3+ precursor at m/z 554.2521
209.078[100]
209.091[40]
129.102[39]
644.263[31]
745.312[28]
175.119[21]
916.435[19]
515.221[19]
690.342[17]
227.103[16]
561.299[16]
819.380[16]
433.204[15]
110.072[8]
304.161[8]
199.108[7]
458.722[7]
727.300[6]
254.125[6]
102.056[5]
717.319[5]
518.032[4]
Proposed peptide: NREDETPEEKEER
Conf.: 99%
Elemental formula: C65H105N21O30
Share of listed intensity explained: 65%
Backbone bonds with an ion: 9 of 12
Residues whose order the peaks leave open: N1-D4
Identified fragments:
ion	m/z
y1	175.119
y2	304.161
y3	433.204
y4	561.299
y5	690.342
y6	819.380
y7	916.435
y7²⁺	458.722
b4	515.221
b5	644.263
b6	745.312
b2-NH3	254.125
b6-H2O	727.300
a6	717.319
int. TP	199.108
int. PE-H2O	209.091
int. PE	227.103
imm E	102.056

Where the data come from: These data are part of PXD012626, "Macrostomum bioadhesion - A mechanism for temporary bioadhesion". Organism of origin: Macrostomum lignano. Experimental condition: strain: DV1; material: tail tissue; extract: deglycosylated. The proteins were cleaved with trypsin. The instrument in this experiment was Q Exactive; ions were fragmented by HCD.